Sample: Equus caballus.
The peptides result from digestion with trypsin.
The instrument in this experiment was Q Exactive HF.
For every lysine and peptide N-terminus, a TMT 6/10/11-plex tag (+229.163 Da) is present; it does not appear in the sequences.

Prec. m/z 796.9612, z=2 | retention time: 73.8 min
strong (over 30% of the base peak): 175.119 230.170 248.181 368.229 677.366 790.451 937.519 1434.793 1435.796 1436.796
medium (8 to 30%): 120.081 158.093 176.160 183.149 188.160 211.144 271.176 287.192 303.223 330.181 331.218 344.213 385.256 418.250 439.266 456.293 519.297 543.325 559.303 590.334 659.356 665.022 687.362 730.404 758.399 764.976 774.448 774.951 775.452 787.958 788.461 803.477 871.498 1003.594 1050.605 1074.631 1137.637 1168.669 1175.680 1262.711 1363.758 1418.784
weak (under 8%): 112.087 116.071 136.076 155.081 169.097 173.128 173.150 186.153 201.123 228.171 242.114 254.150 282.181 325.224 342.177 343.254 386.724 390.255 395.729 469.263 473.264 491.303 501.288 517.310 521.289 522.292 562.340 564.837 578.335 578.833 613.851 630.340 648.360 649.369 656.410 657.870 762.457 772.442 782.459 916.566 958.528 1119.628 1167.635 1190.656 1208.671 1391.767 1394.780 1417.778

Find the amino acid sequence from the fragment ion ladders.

For the precursor at m/z 796.9612 in charge state 2+, the neutral mass is 1591.908 Da.

The y-ion series, read from the C-terminus, with a start of 19.018 (water plus a proton):
y1 175.119: +156.101 = R
y3 385.256: +210.137 = perhaps L/I + P (order unknown)
y4 456.293: +71.037 = A
y5 543.325: +87.032 = S
y6 656.410: +113.085 = L/I
y7 803.477: +147.067 = F
y8 916.566: +113.089 = L/I
y9 1003.594: +87.028 = S
y10 1074.631: +71.037 = A
y11 1175.680: +101.049 = T
y12 1262.711: +87.031 = S
Subtracting the last y ion from MH+: 330.20 = T with the terminal +229.16

Series: b; read from: N-terminus; start: a proton (1.007):
b1 331.218: +330.211 = T with the terminal +229.16
b2 418.250: +87.032 = S
b3 519.297: +101.047 = T
b4 590.334: +71.037 = A
b5 677.366: +87.032 = S
b6 790.451: +113.085 = L/I
b7 937.519: +147.068 = F
b8 1050.605: +113.086 = L/I
b9 1137.637: +87.032 = S
b10 1208.671: +71.034 = A
What is left from the last b ion to MH+ less water: 366.23 = a stretch of undetermined residues

That gives TSTASLFLSA<gap 210.137>R; these steps do not settle the rest. Leu and Ile weigh the same, so both are written L.

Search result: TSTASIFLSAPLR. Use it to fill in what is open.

The gap of 210.137 is PL, calculated 210.137.
The whole peptide comes to 1591.914 Da, against 1591.908 measured.

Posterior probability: 99%
Fragment matches:
m/z 175.12: y1 +R
m/z 385.26: y3 +PL
m/z 456.29: y4 +A
m/z 543.33: y5 +S
m/z 656.41: y6 +L
m/z 803.48: y7 +F
m/z 916.57: y8 +I
m/z 1003.59: y9 +S
m/z 1074.63: y10 +A
m/z 1175.68: y11 +T
m/z 1262.71: y12 +S
m/z 331.22: b1 +T
m/z 418.25: b2 +S
m/z 519.30: b3 +T
m/z 590.33: b4 +A
m/z 677.37: b5 +S
m/z 790.45: b6 +I
m/z 937.52: b7 +F
m/z 1050.61: b8 +L
m/z 1137.64: b9 +S
m/z 1208.67: b10 +A
m/z 158.09: y1-NH3
m/z 271.18: y2-NH3
m/z 368.23: y3-NH3
m/z 439.27: y4-NH3
m/z 501.29: b3-H2O
m/z 659.36: b5-H2O
m/z 772.44: b6-H2O
m/z 1119.63: b9-H2O
m/z 1190.66: b10-H2O
m/z 303.22: a1
m/z 390.26: a2
m/z 491.30: a3
m/z 562.34: a4
m/z 649.37: a5
m/z 762.46: a6
m/z 787.96: precursor-H2O^2+
m/z 169.10: int AP
m/z 173.13: int SI-CO
m/z 183.15: int PL-CO
m/z 201.12: int SI
m/z 211.14: int PL
m/z 282.18: int APL
m/z 112.09: immonium R-NH3
m/z 120.08: immonium F
m/z 230.17: cleaved tag
m/z 788.46: precursor-H2O^2+ 13C